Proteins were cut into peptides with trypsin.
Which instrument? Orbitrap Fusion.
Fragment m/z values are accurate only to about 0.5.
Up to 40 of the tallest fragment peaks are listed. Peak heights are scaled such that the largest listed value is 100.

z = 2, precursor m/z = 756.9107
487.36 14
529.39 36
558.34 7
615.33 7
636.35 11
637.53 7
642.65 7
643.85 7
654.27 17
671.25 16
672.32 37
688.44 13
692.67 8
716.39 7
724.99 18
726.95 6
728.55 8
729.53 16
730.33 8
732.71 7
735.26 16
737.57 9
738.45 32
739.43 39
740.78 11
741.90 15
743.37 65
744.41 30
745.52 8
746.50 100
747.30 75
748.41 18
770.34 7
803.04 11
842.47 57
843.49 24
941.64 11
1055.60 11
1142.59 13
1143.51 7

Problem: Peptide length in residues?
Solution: The peptide has 17 residues.

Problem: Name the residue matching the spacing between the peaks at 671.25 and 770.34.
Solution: gap=99.09; residue=valine (V); residue mass=99.07

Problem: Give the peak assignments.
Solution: 487.36 y5 | 558.34 y6 | 615.33 y7 | 654.27 b7-NH3 | 671.25 b7 | 672.32 y8 | 743.37 y9 | 744.41 y9 M+1 | 770.34 b8 | 842.47 y10 | 843.49 y10 M+1 | 941.64 y11 | 1055.60 y12 | 1142.59 y13 | 1143.51 y13 M+1

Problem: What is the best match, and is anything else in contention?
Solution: IGEASNVVAGGAGGVVR
Match probability: 0.99
Other possibilities: n/a

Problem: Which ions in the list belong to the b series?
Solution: b7 and b8.

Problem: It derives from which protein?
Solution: DUF1995 domain-containing protein (KP509_01G104600, A0A8T2VJG8), residues 231 to 247.